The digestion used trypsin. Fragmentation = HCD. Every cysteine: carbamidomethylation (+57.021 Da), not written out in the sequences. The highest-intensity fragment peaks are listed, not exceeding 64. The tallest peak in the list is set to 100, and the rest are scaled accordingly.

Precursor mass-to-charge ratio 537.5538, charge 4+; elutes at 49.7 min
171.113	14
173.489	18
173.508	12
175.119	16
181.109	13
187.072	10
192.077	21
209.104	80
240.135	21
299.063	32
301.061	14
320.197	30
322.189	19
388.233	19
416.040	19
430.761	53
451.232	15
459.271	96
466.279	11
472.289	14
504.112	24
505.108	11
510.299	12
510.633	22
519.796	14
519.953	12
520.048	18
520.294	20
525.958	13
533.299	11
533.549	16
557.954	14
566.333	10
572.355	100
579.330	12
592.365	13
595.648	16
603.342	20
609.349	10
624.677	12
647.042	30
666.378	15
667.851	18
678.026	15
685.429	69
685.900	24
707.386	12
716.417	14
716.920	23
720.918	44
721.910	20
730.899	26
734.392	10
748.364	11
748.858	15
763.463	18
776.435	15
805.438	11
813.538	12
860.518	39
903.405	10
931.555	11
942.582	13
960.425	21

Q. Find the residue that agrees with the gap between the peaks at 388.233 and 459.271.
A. gap=71.038; residue=alanine (A); residue mass=71.037

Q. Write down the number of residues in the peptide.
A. Peptide length = 19 residues.

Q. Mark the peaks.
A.
ion	m/z
y1 +R	175.12
y3 +VN	388.23
y4 +A	459.27
y5 +I	572.36
y7 +KL	813.54
y8 +E	942.58
y10^2 +LQ	592.37
y13^2 +AGE	720.92
y15^3 +KQ	566.33
y16^3 +E	609.35
y17^3 +I	647.04
y18^4 +H	519.80
b2 +AH	209.10
b3 +I	322.19
b4 +E	451.23
b5 +K	579.33
b6 +Q	707.39
b12^2	667.85
b14^3 +KL	525.96
y14-NH3^2	776.44
a2	181.11
precursor-NH3^4	533.30
int(AV)	171.11
int(GE)	187.07
y18^4 iso1	520.05
y18^4 iso2	520.29
precursor-NH3^4 iso1	533.55

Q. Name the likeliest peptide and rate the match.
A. AHIEKQAGELQEKLIAVNR, almost certain, 99%